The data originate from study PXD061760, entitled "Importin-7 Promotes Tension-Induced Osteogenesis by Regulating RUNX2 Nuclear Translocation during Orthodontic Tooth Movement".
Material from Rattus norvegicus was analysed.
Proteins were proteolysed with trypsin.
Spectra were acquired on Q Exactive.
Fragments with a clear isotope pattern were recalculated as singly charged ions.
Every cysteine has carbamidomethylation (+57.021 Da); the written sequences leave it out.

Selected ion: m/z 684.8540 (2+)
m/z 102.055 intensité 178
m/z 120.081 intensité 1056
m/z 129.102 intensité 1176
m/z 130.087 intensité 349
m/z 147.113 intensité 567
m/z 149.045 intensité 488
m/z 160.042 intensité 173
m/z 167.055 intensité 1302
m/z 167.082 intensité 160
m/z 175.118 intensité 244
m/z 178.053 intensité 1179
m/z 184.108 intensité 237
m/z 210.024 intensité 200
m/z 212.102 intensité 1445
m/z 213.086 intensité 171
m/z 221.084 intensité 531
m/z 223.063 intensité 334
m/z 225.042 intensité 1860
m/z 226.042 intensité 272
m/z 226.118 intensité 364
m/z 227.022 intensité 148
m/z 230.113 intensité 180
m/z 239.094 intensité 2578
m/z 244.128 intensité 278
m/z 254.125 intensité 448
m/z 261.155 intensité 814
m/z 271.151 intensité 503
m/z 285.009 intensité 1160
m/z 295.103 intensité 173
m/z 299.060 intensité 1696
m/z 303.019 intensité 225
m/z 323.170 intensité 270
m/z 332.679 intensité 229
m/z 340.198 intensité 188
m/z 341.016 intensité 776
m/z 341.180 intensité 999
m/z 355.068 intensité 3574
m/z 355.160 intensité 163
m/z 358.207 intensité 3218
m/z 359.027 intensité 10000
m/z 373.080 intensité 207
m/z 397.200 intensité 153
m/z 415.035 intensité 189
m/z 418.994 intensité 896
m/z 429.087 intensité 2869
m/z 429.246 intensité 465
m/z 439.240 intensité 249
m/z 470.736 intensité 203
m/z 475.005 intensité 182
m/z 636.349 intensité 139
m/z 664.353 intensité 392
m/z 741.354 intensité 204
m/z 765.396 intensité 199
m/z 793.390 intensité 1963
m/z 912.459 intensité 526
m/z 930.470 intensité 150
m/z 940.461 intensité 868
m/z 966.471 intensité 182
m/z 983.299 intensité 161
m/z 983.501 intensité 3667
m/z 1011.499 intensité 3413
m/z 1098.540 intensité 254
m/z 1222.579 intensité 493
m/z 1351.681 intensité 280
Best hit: NRPAPGAEFAPNK
Estimated confidence: almost certain, 99%
PTMs: none; Elemental formula: C60H93N19O18; Error: -0.8 ppm; Explained intensity: 41%; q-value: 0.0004; Neutral mass: 1367.693 Da; Order taken from the database: N1-R2, P3-A4, P5-A7
Peak labels: y10-H2O 983.501 | b10 1011.499 | y3 358.207 | b8 793.390 | y1-H2O 129.102 | immonium F 120.081 | y3-NH3 341.180 | b9 940.461 | y2 261.155 | y1 147.113 | y9-H2O 912.459 | b2 271.151 | b12 1222.579 | y4 429.246 | b2-NH3 254.125 | b7 664.353 | int APG 226.118 | y1-NH3 130.087 | y2-NH3 244.128 | int PAPG 323.170 | y11 1098.540 | b4 439.240 | b7++ 332.679 | b9++ 470.736 | a8 765.396 | y3-H2O 340.198 | immonium E 102.055 | int PGAE 355.160 | b8++ 397.200 | y9 930.470